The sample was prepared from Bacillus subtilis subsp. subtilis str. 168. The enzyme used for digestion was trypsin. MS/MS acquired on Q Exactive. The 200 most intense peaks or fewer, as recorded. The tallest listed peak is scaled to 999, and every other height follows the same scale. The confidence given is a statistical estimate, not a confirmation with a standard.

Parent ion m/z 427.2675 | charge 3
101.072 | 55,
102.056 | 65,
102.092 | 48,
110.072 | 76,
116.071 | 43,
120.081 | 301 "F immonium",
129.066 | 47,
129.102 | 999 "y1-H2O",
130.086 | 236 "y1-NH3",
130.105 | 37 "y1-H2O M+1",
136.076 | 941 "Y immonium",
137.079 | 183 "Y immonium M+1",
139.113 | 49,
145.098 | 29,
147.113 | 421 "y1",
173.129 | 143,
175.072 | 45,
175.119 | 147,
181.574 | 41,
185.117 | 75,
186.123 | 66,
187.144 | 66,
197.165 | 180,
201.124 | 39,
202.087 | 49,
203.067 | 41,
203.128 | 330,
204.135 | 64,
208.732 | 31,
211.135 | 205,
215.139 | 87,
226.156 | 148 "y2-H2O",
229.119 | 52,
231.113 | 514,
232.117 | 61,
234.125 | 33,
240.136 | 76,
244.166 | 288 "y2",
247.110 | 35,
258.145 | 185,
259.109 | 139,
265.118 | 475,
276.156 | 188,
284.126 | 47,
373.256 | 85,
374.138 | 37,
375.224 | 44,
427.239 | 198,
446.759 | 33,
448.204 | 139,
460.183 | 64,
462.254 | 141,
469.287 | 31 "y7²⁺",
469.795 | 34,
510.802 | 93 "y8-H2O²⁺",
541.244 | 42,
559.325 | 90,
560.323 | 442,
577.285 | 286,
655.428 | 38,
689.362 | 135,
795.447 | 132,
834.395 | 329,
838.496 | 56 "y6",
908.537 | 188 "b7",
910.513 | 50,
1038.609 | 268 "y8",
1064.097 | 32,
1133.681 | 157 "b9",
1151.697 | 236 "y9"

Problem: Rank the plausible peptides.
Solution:
1. KITVFRYKPK, high

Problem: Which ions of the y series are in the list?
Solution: y1, y2, y6, y7, y8 and y9.

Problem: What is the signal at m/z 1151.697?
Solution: The peak at m/z 1151.697 belongs to y9, i.e. the last 9 residues (ITVFRYKPK), charge 1+.